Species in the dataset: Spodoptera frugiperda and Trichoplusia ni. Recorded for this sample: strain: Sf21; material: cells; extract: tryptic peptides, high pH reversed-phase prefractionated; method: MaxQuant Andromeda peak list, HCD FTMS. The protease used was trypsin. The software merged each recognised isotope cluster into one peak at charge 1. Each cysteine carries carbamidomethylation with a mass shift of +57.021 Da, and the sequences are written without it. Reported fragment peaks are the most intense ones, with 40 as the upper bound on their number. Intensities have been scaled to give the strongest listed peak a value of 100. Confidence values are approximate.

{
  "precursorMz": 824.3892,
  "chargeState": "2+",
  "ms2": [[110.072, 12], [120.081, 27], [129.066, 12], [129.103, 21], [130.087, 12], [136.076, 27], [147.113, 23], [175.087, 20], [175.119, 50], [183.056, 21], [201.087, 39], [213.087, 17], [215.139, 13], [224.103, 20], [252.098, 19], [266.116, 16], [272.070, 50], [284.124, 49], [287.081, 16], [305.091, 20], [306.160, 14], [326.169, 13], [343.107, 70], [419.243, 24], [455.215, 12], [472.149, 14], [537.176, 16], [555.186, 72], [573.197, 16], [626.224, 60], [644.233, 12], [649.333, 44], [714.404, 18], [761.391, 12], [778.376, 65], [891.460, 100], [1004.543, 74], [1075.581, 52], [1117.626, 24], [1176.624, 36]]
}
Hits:
#1 [-17.0265]-QCAETALLETELMR | 99%
Modified residues: cyclisation to pyroglutamate on the N-terminus
Chemical formula: C68H114N18O25S2
Calculated mass: 1646.7644 Da
Matched intensity: 64%
Annotation:
* 891.460 = y(7)
* 1004.543 = y(8)
* 555.186 = b(5)-H2O
* 343.107 = b(3)
* 778.376 = y(6)
* 626.224 = b(6)-H2O
* 1075.581 = y(9)
* 272.070 = b(2)
* 175.119 = y(1)
* 649.333 = y(5)
* 201.087 = int. AE
* 1176.624 = y(10)
* 419.243 = y(3)
* 573.197 = b(5)
* 306.160 = y(2)
* 472.149 = b(4)
* 644.233 = b(6)